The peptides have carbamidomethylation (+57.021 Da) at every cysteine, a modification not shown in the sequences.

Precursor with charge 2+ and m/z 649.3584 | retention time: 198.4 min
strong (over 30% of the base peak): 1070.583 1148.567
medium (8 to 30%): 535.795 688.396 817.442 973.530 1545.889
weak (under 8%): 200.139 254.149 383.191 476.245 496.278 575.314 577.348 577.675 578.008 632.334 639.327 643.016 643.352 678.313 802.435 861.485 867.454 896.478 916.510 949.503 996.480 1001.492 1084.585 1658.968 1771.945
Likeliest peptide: NIPGVEIVSVDR
Probability: 0.99
Mods: none
Elemental formula: C56H96N16O19
Precursor error: -1.2 ppm
Organism: Physcomitrium patens
Residues whose order the peaks leave open: N1-I2, S9-R12
Fragment annotation:
mz,ion
200.14,a2
254.15,internal PGV
383.19,internal PGVE
476.25,y4
496.28,internal PGVEI
535.80,y10^2
575.31,y5
688.40,y6
817.44,y7
916.51,y8
973.53,y9
1070.58,y10

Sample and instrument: Taxonomy: Physcomitrium patens. Protein cleavage by trypsin. MS/MS acquired on LTQ Orbitrap Velos.